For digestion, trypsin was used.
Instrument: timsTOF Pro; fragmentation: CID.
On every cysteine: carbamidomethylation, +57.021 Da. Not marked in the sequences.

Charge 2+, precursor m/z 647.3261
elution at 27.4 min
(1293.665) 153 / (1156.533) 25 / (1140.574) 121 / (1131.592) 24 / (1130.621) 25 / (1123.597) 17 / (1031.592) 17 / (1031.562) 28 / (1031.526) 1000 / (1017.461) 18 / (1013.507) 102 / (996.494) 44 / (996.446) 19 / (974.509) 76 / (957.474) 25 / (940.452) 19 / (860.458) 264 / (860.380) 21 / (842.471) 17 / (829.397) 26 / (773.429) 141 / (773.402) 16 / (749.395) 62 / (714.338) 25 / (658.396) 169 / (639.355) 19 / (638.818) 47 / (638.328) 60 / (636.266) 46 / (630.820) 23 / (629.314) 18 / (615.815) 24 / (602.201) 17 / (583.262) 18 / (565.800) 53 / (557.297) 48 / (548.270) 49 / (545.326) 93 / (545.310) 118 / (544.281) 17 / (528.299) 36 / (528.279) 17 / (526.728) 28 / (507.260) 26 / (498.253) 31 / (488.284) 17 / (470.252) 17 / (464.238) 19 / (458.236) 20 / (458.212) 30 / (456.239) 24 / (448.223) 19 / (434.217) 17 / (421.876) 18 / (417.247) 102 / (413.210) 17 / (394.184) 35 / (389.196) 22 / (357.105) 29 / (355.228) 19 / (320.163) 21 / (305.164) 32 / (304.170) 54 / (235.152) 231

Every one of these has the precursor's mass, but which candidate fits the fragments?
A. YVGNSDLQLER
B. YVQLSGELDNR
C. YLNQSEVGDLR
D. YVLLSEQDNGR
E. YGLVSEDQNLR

Answer: A, YVGNSDLQLER. The b and y ions that match come to 9 for A, 2 for B, 1 for C, 2 for D and 1 for E.

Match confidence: 0.99
Marked peaks: 304.17 -> y2+ | 320.16 -> b3+ | 417.25 -> y3+ | 507.26 -> y9-H2O++ | 528.28 -> y4-NH3+ | 545.31 -> y4+ | 565.80 -> y10++ | 636.27 -> b6+ | 638.33 -> p-H2O++ | 638.82 -> p-NH3++ | 658.40 -> y5+ | 773.43 -> y6+ | 860.38 -> b8-NH3+ | 860.46 -> y7+ | 957.47 -> y8-NH3+ | 974.51 -> y8+ | 1013.51 -> y9-H2O+ | 1031.53 -> y9+ | 1293.67 -> p+